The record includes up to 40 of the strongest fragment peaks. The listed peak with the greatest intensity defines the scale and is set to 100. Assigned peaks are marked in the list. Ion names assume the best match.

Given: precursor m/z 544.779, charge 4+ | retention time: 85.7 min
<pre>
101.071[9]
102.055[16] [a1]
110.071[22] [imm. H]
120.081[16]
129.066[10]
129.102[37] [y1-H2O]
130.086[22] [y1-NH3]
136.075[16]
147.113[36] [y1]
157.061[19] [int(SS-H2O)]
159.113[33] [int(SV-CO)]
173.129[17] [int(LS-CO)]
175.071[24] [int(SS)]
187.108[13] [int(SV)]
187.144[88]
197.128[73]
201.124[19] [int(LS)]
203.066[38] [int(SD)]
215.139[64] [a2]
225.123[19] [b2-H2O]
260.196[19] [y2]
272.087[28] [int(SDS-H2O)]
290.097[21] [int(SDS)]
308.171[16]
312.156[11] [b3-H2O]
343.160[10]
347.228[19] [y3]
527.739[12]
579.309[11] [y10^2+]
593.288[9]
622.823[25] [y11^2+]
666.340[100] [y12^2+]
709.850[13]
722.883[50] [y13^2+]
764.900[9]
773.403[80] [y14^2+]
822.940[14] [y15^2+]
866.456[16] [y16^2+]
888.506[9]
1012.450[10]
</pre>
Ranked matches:
1) ELSDSVTLSSSDRMHALSLK | firm, 99%
Mods: none
Elemental formula: C90H154N26O34S
Theoretical neutral mass: 2175.0841 Da
Intensity explained: 72%
Protein: Nuclear pore complex protein Nup155 (NUP155, O75694)
Protein's organism: Homo sapiens
Order not fixed by the main ion series: E1-D4, S11-L17

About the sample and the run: Taxonomy: Homo sapiens. Sample details: method: Q Exactive, LC-MS/MS. The proteins underwent trypsin digestion. The peptide ions were fragmented by HCD.